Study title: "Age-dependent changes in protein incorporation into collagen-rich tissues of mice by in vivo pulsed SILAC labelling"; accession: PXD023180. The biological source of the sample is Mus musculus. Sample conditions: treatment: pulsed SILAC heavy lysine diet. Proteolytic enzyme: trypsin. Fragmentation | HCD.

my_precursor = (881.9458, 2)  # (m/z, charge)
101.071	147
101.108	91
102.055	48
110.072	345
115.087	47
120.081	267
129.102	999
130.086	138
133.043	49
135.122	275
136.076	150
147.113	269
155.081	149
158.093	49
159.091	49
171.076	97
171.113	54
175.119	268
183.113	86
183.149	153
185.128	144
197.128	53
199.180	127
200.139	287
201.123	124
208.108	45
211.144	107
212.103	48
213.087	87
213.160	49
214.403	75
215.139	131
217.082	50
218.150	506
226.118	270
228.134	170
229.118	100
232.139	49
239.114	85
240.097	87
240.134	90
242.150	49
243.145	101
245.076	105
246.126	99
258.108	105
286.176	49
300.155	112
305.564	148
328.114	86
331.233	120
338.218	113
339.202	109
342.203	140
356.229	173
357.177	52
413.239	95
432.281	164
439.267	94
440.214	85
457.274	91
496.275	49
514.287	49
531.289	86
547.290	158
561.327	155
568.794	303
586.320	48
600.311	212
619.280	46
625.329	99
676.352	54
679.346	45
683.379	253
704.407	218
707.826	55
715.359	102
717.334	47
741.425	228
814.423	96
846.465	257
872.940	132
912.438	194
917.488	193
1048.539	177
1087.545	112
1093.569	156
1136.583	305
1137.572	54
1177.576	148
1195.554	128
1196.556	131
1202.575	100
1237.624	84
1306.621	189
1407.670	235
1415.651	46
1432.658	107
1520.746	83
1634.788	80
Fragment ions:
a1: 101.108
immonium E: 102.055
y1-H2O: 129.102
y1-NH3: 130.086
y1: 147.113
y2-H2O: 200.139
y2-NH3: 201.123
y2: 218.150
b2-NH3: 226.118
internal AGL: 242.150
b2: 243.145
internal TIA: 286.176
y3: 331.233
b3-H2O: 338.218
b3-NH3: 339.202
b3: 356.229
internal AGLD: 357.177
y4: 432.281
b4-H2O: 439.267
b4: 457.274
y5: 561.327
b5: 586.320
y6: 676.352
b13-H2O^2: 707.826
b6: 715.359
y8: 846.465
prec-H2O^2: 872.940
y9: 917.488
y10: 1048.539
b10: 1087.545
y11: 1177.576
b11: 1202.575
y12: 1306.621
y13: 1407.670
b13-NH3: 1415.651
b13: 1432.658
y14: 1520.746
y15: 1634.788
Best candidate: KNLTEEMAGLDETIAK, almost certain
Modified residues: none
Theoretical neutral mass: 1761.8819 Da
Error: -2.7 ppm
Cleavages seen: 14 of 15
Neutral mass: 1761.877 Da
Cleavage: one end was not made by the enzyme